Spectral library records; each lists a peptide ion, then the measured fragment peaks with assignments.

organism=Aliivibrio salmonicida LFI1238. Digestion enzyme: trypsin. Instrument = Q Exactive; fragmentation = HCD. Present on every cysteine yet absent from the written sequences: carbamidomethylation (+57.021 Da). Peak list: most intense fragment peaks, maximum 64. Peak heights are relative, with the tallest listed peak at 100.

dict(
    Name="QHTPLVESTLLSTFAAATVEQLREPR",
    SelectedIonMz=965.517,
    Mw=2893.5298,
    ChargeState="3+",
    ms2={1264.690: (100, "y23++"), 249.098: (71, "b2-NH3"), 272.172: (67, "y2"), 350.146: (64, "b3-NH3"), 266.125: (54, "b2"), 248.114: (45, "b2-H2O"), 953.843: 32, 1110.088: (31, "y20++"), 349.162: (28, "b3-H2O"), 1315.214: (26, "y24++"), 220.119: 25, 221.103: (24, "int(HT-H2O)"), 367.172: (21, "b3"), 1159.622: (21, "y21++"), 1045.566: (21, "y19++"), 586.295: 16, 953.511: 15, 305.135: 14, 211.144: (13, "int(PL)"), 1216.666: (12, "y22++ isotope"), 959.515: (11, "prec-H2O+++"), 239.114: (10, "int(HT)"), 1306.209: (8, "y24-H2O++"), 560.282: (8, "b5-NH3"), 304.141: 8, 894.984: (8, "y16++"), 288.109: 7, 1293.201: 7, 439.255: (7, "int(PLVE)"), 838.441: (7, "y15++"), 1216.164: (7, "y22++"), 1256.185: (6, "y23-NH3++"), 310.212: (6, "int(PLV)"), 951.527: (6, "y17++"), 1002.049: (6, "y18++"), 403.172: 6, 542.272: 6, 429.188: 6, 312.192: (5, "int(TPL)"), 294.181: (5, "int(TPL-H2O)"), 1658.853: (4, "y15-NH3"), 641.340: 4, 2257.216: 4, 798.458: (4, "y6"), 267.109: 4, 1252.667: (4, "y11-NH3"), 306.120: 4, 1242.680: 4, 1101.083: (4, "y20-H2O++"), 532.287: 4, 1323.706: (4, "y12-NH3"), 1255.688: (4, "y23-H2O++"), 1351.718: (4, "b25-H2O++"), 917.162: 4, 411.260: (3, "int(TPLV)"), 1181.631: (3, "y10-NH3"), 401.215: (3, "y3"), 1388.758: 3, 305.171: 3, 201.123: (3, "int(LS)"), 659.350: (3, "b6-NH3"), 910.475: (3, "y7-NH3"), 1350.718: 3, 255.145: (3, "y2-NH3")}
)
Conf.: very high

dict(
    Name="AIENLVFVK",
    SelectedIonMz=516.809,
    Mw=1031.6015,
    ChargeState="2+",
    ms2={86.097: (100, "immonium L/I"), 157.134: (65, "a2"), 120.081: (26, "immonium F"), 72.081: (20, "immonium V"), 147.113: (16, "y1"), 185.128: (15, "b2"), 129.102: (15, "y1-H2O"), 84.081: (11, "immonium K-NH3"), 130.086: (9, "y1-NH3"), 393.249: (9, "y3"), 102.055: (7, "immonium E"), 136.076: 7, 249.123: 7, 177.102: 7, 84.045: (6, "immonium E-H2O"), 201.123: 6, 231.113: 5, 143.118: 5, 246.181: (5, "y2"), 557.329: 5, 357.176: (4, "int(IEN)"), 848.487: (4, "y7"), 175.119: 4, 215.139: (4, "int(IE-CO)"), 171.113: 4, 110.072: 4, 101.071: 4, 244.093: (4, "int(EN)"), 339.166: (3, "int(IEN-H2O)"), 169.097: 3, 104.053: 3, 199.180: 3, 201.066: 3, 173.071: 3, 492.317: (3, "y4"), 327.202: (3, "int(NLV)"), 87.056: (3, "immonium N"), 229.118: 3, 247.144: (3, "int(VF)"), 719.445: (3, "y6"), 288.202: 3, 74.061: 2, 243.134: (2, "int(IE)"), 258.144: 2, 228.134: (2, "int(NL)"), 219.149: (2, "int(VF-CO)"), 197.128: 2, 244.166: 2, 411.223: 2, 200.139: (2, "int(NL-CO)"), 226.082: (2, "int(EN-H2O)"), 185.165: 2, 89.072: 2, 183.149: 2, 88.040: 2, 169.134: 2, 270.181: 2, 211.144: 2, 92.174: 2, 276.155: 2, 130.065: 2, 456.245: (2, "int(ENLV)"), 217.137: 1, 240.134: 1}
)
Conf.: very high